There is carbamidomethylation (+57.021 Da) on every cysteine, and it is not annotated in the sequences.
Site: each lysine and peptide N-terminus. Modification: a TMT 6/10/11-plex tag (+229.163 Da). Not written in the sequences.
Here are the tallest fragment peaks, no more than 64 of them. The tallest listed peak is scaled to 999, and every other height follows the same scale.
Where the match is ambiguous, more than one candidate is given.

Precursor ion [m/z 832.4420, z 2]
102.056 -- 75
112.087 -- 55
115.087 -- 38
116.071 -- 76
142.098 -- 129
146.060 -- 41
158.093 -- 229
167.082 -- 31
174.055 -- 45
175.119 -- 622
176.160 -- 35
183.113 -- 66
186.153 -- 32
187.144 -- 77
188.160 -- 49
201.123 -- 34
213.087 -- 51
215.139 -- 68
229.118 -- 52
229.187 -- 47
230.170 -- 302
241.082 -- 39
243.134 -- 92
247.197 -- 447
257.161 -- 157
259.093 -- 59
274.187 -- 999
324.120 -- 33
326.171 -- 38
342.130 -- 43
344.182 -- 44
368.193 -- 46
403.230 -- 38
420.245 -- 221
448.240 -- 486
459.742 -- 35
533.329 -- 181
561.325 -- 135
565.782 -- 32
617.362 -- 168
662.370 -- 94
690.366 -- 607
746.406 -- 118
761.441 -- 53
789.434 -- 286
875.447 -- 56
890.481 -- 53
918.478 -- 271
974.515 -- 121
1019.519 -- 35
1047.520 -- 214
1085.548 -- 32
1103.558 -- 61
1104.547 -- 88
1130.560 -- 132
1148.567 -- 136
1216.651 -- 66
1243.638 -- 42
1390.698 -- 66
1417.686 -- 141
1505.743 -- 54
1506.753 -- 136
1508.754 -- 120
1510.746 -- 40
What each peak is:
175.12,y1+ +R
274.19,y2+ +V
403.23,y3+ +E
617.36,y5+ +TI
746.41,y6+ +E
875.45,y7+ +E
974.52,y8+ +V
1103.56,y9+ +E
1216.65,y10+ +L
448.24,b1+ +W(diox)
561.33,b2+ +L
690.37,b3+ +E
789.43,b4+ +V
918.48,b5+ +E
1047.52,b6+ +E
1148.57,b7+ +T
1390.70,b9+ +IE
158.09,y1-NH3+
257.16,y2-NH3+
1085.55,y9-H2O+
1130.56,b7-H2O+
1243.64,b8-H2O+
420.25,a1+
533.33,a2+
662.37,a3+
761.44,a4+
890.48,a5+
1019.52,a6+
187.14,TI-CO internal
201.12,EV-CO internal
215.14,TI internal
229.12,EV internal
241.08,EE-H2O internal
243.13,LE internal
259.09,EE internal
326.17,ETI-H2O internal
344.18,ETI internal
102.06,imm(E)
112.09,imm(R-NH3)
230.17,intact tag
Peptide call: W(diox)LEVEETIEVR
Estimated probability: 90%
Other contenders: none
Elemental formula: C71[13C]4H119N16[15N]O25; Error: +1.6 ppm; Share of listed intensity explained: 78%; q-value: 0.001; Measured neutral mass: 1662.869 Da; Stretches of unproven order: none

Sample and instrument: The origin of the sample is Mus musculus. The sample: strain: C57BL/6 background; material: tibialis anterior muscle; health: mixed: healthy and Duchenne muscular dystrophy models; time: 80 weeks of age; multiplexed genotypes: wild type, mdx, mdx52 (3 mice each); fraction: IEF fraction 24. The digesting enzyme was trypsin. Spectra were recorded on Q Exactive using HCD fragmentation.